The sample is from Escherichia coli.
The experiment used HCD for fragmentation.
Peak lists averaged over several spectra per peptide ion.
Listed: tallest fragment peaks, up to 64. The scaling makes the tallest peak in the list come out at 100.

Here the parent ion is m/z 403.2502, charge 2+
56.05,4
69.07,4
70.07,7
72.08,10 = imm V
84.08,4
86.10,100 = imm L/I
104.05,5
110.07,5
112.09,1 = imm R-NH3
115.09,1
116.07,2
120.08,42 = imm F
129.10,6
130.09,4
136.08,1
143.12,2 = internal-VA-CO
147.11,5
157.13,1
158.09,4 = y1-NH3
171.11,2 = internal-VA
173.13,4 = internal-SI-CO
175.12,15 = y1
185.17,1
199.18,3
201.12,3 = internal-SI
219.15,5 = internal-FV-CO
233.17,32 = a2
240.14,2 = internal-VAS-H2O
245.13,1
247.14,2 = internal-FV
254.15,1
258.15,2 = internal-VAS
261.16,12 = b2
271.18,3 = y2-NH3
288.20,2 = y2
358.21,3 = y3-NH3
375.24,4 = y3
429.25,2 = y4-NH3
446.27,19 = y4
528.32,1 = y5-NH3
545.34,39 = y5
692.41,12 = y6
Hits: {"IFVASIR": 0.99}
Modifications: none; Formula: C38H64N10O9; Calculated monoisotopic mass: 804.4858 Da; Bonds covered: 6 of 6; Protein: Cytochrome c-type protein TorC (torC, P33226); Position in protein: 268-274